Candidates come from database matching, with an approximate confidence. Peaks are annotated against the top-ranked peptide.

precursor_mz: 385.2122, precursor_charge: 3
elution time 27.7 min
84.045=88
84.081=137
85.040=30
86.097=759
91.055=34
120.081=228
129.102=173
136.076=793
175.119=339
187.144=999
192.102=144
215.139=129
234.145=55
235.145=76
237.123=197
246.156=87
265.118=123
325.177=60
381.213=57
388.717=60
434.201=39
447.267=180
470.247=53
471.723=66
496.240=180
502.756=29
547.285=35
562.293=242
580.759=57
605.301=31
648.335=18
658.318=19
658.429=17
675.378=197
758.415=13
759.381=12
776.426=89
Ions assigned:
y(4): 447.267
y(5): 562.293
y(6): 675.378
y(7): 776.426
y(7)++: 388.717
y(8)++: 470.247
b(2): 215.139
y(1)-H2O: 129.102
y(7)-H2O: 758.415
a(2): 187.144
internal-YT-CO: 237.123
internal-YT: 265.118
immonium K-NH3: 84.081
immonium L/I: 86.097
immonium Y: 136.076
Peptide: TIYTIDGSRK
Chance of being right: 99%
Elemental formula: C50H84N14O17
Calculated mass: 1152.6139 Da
Mass error: +0.8 ppm
Matched intensity: 71%
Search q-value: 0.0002
Protein match: Serine/threonine-protein kinase DCLK2 (Dclk2, Q6PGN3)
Order not fixed by the main ion series: T1-I2, G7-K10

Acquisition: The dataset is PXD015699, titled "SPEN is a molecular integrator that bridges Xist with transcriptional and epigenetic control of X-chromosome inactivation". Sample species: Mus musculus. Recorded for this sample: material: nuclear extract; extract: GFP-trap immunoprecipitate. Proteolysis was carried out with trypsin. MS/MS on Q Exactive HF-X, fragmentation by HCD.